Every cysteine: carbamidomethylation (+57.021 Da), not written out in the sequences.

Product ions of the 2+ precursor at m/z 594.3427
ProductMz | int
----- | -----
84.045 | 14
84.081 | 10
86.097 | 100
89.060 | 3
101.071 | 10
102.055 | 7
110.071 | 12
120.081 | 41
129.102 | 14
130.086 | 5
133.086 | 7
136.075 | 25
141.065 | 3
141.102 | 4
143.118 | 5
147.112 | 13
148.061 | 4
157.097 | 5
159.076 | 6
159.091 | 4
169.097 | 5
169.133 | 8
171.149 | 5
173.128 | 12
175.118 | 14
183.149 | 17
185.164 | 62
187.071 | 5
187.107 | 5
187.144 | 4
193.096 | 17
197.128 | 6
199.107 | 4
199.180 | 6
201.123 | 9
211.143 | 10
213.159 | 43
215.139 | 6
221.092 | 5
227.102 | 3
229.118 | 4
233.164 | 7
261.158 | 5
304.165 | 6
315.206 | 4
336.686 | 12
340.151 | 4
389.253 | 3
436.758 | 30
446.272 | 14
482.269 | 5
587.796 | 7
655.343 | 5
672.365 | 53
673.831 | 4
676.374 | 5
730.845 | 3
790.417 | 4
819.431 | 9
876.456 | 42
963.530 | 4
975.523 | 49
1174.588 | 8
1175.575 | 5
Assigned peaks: {"84.045": "imm(E-H2O)", "86.097": "imm(L/I)", "102.055": "imm(E)", "120.081": "imm(F)", "129.102": "int VG-CO", "157.097": "int VG", "159.076": "int EG-CO", "175.118": "y1", "185.164": "a2", "187.071": "int EG", "187.144": "int LT-CO", "197.128": "int LT-H2O", "199.107": "int PE-CO", "213.159": "b2", "215.139": "int LT", "227.102": "int PE", "304.165": "int VGF", "336.686": "y6++", "389.253": "y3", "446.272": "y4", "655.343": "y6-NH3", "672.365": "y6", "819.431": "y7", "876.456": "y8", "975.523": "y9"}
ID: IVVGFPEGLTR, 0.99
Chemical formula: C55H90N14O15; Calculated monoisotopic mass: 1186.6710 Da; Precursor mass error: -0.1 ppm; Share of listed intensity explained: 63%; Protein's organism: Danio rerio; Measured neutral mass: 1186.671 Da; Residues whose order the peaks leave open: I1-V2, P6-E7, L9-T10

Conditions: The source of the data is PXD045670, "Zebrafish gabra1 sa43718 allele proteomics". Sampled organism(s): Danio rerio. Sample conditions: material: whole brain homogenate. Enzyme: trypsin. Note that the instrument was Q Exactive.